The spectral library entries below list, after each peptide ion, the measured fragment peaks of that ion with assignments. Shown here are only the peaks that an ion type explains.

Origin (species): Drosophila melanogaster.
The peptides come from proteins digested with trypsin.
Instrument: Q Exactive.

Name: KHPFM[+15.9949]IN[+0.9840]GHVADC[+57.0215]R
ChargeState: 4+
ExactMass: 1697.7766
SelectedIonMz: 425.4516
mz: [335.149,110.071,521.213,929.388,249.135,620.279,814.355,120.081,493.256,757.341,217.133,310.114,593.318,409.184,175.119,266.161,482.284,450.175,392.165,195.088,235.118,423.197,245.128,318.123,510.284,320.648,167.092,521.735,158.092,247.131,640.287,512.734,912.359,625.313,456.190,248.151,112.088]
intensity: [100.0,66.6,56.6,41.7,37.1,34.9,25.9,24.5,16.5,16.0,15.2,14.7,13.4,10.8,10.2,10.0,9.9,9.7,8.8,8.5,5.7,4.7,4.6,4.4,3.4,3.0,2.4,2.4,2.3,2.2,2.0,1.9,1.9,1.7,1.7,1.4,1.1]
ann: ["y_2","Imm-H","y_4","y_8","b_2-NH3","y_5","y_7","Imm-F","b_4-NH3","y_6","internal PF-CO","internal N[+0.9840]GH","b_5-CH4SO","internal N[+0.9840]GHV","y_1","b_2","a_4","y_3","internal PFM[+15.9949]","internal GH","internal HP","internal IN[+0.9840]GH","internal PF","y_2-NH3","b_4","b_5-NH3++","internal GH-CO","y_9++","y_1-NH3","b_4-NH3++","b_5-NH3","y_9-H2O++","y_8-NH3","b_11++","y_8-H2O++","b_2-H2O","Imm-R-NH3"]
Estimated confidence: 0.98